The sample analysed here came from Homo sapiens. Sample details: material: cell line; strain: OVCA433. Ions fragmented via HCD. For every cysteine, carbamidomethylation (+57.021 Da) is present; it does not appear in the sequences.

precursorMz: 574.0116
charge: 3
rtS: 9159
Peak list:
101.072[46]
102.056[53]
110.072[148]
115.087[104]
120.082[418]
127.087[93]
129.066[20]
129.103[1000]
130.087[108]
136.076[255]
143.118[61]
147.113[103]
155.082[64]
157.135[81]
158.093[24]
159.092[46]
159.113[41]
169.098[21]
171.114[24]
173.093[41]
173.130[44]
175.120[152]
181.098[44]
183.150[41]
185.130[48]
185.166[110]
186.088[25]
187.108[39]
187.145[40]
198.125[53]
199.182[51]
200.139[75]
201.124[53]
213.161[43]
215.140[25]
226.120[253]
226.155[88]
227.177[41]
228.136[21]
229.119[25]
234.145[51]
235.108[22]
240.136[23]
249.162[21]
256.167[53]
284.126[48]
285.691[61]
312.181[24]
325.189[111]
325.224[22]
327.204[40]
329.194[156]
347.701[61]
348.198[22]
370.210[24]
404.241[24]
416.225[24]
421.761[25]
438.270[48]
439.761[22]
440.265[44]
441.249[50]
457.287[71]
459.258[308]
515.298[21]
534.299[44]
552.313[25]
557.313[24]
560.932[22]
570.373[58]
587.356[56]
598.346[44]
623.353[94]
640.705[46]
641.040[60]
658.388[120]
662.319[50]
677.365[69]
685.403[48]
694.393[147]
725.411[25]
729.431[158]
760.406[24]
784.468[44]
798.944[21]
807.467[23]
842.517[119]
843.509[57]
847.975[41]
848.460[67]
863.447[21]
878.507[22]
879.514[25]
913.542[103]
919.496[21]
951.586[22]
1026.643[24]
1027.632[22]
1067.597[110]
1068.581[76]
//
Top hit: PQVINAALALAAKPQSK
Confidence in the match: 0.99
Alternatives: none close
Monoisotopic mass: 1719.0043 Da; Mass error: +5.0 ppm; Explained intensity: 45%; Source protein: Catenin alpha-1 (CTNNA1, P35221); Order not shown by the fragments: P1-Q2, P14-Q15
Annotation: 129.103: y1-H2O, 459.258: y4, 226.120: b2, 729.431: y7, 694.393: b7, 658.388: y6, 842.517: y8, 325.189: b3, 130.087: y1-NH3, 147.113: y1, 913.542: y9, 623.353: b6, 677.365: b7-NH3, 587.356: y5, 198.125: a2, 256.167: int(AAL), 234.145: y2, 441.249: y4-H2O, 438.270: b4, 101.072: imm. Q, 534.299: b5-H2O, 173.093: y3-NH3²⁺, 327.204: int(VIN), 421.761: y8²⁺, 552.313: b5, 1026.643: y10, 370.210: int(INAA), 807.467: b8, 878.507: b9
Probable co-eluting peptide: VKGDFDVSVPKVEGTLKGPEVDLKGPR (5+, m/z 574.12): 175.120: y1, 329.194: y3, 457.287: y4, 570.373: y5, 662.319: b6, 685.403: y6, 784.468: y7